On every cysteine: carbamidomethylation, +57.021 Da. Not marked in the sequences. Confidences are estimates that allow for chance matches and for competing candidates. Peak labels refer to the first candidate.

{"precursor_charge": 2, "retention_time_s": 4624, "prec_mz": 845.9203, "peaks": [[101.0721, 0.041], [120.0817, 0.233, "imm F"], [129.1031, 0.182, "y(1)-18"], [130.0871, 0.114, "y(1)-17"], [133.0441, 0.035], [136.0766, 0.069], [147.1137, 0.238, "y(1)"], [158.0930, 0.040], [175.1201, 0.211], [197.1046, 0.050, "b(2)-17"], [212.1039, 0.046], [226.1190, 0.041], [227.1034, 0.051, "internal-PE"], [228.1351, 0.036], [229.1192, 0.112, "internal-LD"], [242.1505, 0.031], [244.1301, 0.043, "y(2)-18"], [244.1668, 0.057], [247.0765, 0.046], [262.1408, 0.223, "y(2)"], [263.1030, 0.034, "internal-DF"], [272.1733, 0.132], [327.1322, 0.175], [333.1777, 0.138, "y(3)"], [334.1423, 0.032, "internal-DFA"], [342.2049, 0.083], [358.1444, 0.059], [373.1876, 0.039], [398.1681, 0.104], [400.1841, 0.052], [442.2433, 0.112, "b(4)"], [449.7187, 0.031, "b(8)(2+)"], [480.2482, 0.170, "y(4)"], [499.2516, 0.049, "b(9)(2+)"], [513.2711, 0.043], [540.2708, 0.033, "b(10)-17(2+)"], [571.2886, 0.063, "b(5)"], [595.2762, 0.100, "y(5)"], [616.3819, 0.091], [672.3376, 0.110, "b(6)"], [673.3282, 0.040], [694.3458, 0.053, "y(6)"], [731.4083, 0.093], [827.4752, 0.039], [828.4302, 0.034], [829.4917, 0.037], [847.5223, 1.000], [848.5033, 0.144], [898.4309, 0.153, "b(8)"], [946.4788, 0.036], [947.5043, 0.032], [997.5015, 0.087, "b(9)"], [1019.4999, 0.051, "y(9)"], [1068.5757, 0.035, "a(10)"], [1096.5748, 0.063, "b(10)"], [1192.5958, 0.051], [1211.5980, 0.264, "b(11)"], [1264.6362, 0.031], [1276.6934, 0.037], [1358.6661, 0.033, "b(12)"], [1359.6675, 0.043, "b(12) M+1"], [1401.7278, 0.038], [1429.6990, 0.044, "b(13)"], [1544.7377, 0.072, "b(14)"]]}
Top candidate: GRLDETPEVVDFADK (0.99)
Mods: none
Elemental formula: C73H115N19O27
Cleavages seen: 10 of 14
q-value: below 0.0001
Protein: Isocitrate dehydrogenase [NADP] (IDP1, A0A1D8PHH7)

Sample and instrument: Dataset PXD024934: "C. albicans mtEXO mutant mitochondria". Species of origin: Candida albicans. The sample: material: isolated mitochondria; extract: FASP trypsin digest. The protein sample was treated with trypsin for digestion. The peptide ions were fragmented by HCD; the mass spectrometer was LTQ Orbitrap Elite.